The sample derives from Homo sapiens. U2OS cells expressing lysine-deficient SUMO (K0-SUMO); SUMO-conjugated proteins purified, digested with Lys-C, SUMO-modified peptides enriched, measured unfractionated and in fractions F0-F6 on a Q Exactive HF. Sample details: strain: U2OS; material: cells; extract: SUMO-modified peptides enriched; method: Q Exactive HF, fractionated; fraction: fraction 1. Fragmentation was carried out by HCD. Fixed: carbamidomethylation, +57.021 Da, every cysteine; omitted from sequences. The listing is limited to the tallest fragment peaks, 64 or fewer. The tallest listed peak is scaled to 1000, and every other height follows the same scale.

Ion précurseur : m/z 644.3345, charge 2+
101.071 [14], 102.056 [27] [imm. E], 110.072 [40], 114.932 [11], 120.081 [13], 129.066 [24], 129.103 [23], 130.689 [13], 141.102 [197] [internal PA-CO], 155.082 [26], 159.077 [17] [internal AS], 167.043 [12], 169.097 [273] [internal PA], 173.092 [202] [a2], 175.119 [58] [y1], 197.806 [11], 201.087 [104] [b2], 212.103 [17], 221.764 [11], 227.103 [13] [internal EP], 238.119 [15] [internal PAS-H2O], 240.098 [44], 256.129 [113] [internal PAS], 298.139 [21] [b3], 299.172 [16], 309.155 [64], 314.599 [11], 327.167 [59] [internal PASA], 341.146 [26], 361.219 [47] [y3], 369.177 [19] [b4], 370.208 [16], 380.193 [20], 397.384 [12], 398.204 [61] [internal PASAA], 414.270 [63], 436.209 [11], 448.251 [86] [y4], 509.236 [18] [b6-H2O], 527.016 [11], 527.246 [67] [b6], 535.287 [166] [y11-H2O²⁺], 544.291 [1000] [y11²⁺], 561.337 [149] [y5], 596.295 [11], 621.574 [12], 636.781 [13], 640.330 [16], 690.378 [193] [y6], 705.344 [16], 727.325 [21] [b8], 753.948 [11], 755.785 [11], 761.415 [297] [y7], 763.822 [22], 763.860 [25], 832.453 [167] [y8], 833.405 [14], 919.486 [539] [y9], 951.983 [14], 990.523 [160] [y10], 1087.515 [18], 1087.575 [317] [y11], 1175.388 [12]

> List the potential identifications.
AEPASAAELSSVR (0.99)

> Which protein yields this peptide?
Zinc finger protein 292 (ZNF292, O60281), residues 2550 to 2562.

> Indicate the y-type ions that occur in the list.
y1, y3, y4, y5, y6, y7, y8, y9, y10 and y11.

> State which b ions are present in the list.
b2, b3, b4, b6 and b8.

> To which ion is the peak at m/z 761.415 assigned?
The peak at m/z 761.415 comes from y7, that is, the last 7 residues (AELSSVR), charge 1+.